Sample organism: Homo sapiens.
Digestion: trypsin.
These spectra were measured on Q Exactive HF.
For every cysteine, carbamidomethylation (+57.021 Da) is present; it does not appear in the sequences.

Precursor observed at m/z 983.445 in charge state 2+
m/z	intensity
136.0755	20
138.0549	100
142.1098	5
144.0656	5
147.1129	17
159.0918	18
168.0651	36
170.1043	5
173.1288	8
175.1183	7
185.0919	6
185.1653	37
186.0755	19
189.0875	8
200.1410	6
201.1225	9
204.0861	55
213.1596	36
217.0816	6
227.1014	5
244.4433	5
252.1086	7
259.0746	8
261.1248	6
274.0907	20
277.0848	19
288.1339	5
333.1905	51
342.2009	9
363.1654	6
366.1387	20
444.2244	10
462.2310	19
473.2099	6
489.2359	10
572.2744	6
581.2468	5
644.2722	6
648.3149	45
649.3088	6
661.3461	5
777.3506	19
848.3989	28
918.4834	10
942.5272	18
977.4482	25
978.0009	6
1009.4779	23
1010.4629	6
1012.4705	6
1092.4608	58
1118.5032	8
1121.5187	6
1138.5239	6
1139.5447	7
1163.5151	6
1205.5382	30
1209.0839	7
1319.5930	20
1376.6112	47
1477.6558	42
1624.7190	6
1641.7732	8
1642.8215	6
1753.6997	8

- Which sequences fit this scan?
  VLEM[Oxidation]TGNIDEAEWEWK, probability 0.99

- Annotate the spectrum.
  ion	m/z
y1	147.1129
y2	333.1905
y3	462.2310
y4	648.3149
y5	777.3506
y6	848.3989
y7	977.4482
y8	1092.4608
y9	1205.5382
y10	1319.5930
y11	1376.6112
y12	1477.6558
y13	1624.7190
b2	213.1596
b3	342.2009
b4	489.2359
b10	1118.5032
y3-H2O	444.2244
b5-H2O	572.2744
a2	185.1653
internal-EM[Oxidation]-H2O	259.0746
internal-EM[Oxidation]	277.0848
Imm-W	159.0918

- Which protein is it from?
  Cholinesterase (BCHE, P06276), residues 557 to 572.

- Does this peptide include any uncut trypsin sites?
  No, none.

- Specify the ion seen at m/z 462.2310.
  What appears at m/z 462.2310 is y3, namely the last 3 residues (EWK), charge 1+.